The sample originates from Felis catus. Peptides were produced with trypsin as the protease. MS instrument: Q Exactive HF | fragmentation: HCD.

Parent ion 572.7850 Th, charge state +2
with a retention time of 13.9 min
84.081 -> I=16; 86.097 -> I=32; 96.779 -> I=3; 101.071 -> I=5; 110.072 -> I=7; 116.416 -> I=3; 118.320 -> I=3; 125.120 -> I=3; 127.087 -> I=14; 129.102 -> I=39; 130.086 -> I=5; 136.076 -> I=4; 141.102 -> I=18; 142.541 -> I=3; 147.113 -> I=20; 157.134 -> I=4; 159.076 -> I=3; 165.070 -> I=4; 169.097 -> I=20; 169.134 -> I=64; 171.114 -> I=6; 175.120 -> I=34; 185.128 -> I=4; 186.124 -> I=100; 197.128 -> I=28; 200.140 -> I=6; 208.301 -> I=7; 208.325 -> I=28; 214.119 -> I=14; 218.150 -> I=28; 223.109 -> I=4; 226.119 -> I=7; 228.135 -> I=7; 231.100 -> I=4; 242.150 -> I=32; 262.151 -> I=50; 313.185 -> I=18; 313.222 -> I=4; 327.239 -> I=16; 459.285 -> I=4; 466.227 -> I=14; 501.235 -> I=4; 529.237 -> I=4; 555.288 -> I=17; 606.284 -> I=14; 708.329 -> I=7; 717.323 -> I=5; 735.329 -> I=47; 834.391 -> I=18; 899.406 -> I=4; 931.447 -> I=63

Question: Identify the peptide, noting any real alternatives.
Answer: NVPVETQDSR (99%)

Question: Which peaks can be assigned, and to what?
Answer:
- 101.071: Q immonium
- 169.134: int(VP-CO)
- 175.120: y1
- 186.124: a2
- 197.128: int(VP)
- 214.119: b2
- 231.100: int(ET)
- 262.151: y2
- 466.227: y8++
- 606.284: y5
- 717.323: y6-H2O
- 735.329: y6
- 834.391: y7
- 931.447: y8

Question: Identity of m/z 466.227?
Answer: The peak at m/z 466.227 is assigned to y8++, which represents the last 8 residues (PVETQDSR), charge 2+.

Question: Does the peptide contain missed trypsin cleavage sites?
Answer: No.

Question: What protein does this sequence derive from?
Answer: Complement C3 (C3, A0ABI8ASK7), residues 386 to 395.

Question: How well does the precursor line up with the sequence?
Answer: Calculated m/z 572.7833 implies an error of +3.0 ppm.